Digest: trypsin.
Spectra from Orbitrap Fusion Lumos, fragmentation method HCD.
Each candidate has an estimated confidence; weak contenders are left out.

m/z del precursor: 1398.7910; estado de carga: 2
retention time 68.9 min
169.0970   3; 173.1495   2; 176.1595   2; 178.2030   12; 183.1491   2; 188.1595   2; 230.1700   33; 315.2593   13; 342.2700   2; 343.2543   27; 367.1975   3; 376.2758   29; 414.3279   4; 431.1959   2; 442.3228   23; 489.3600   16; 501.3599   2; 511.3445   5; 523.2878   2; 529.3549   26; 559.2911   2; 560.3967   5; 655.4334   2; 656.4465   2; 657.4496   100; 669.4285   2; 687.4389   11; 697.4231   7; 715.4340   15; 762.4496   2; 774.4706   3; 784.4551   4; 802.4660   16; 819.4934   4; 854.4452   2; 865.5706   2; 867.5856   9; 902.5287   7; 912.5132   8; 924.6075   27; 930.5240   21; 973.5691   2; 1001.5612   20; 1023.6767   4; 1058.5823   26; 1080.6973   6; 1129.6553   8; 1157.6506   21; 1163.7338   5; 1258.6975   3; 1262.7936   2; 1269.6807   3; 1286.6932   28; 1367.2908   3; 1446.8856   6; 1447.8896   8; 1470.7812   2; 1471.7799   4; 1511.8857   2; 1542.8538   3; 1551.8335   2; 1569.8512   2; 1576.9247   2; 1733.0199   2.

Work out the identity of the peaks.
y1 +K[TMT6plex] = 376.2758, y2 +I = 489.3600, y3 +A = 560.3967, y4 +P = 657.4496, y6 +PI = 867.5856, y7 +G = 924.6075, y8 +V = 1023.6767, y9 +G = 1080.6973, b1 +[TMT6plex]-I = 343.2543, b2 +V = 442.3228, b3 +S = 529.3549, b4 +W = 715.4340, b5 +S = 802.4660, b6 +Q = 930.5240, b7 +A = 1001.5612, b8 +G = 1058.5823, b9 +V = 1157.6506, b10 +E = 1286.6932, b12 +PS = 1470.7812, b13 +V = 1569.8512, y10-CH4SO = 1163.7338, y13-CH4SO = 1446.8856, b3-H2O = 511.3445, b4-H2O = 697.4231, b5-H2O = 784.4551, b6-H2O = 912.5132, b13-H2O = 1551.8335, a1 = 315.2593, a2 = 414.3279, a3 = 501.3599, a4 = 687.4389, a5 = 774.4706, a6 = 902.5287, a7 = 973.5691, a9 = 1129.6553, a10 = 1258.6975, internal PA = 169.0970, internal PSVM[Oxidation] = 431.1959, tag ion = 230.1700, y13-CH4SO isotope = 1447.8896

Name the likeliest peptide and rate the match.
[TMT6plex]-IVSWSQAGVEPSVM[Oxidation]GVGPIPAIK[TMT6plex]
Assignment confidence: 99%

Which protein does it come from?
Acetyl-CoA acetyltransferase, cytosolic (Acat2, Q8CAY6), residues 280 to 302 (other genes whose proteins hold it: 1).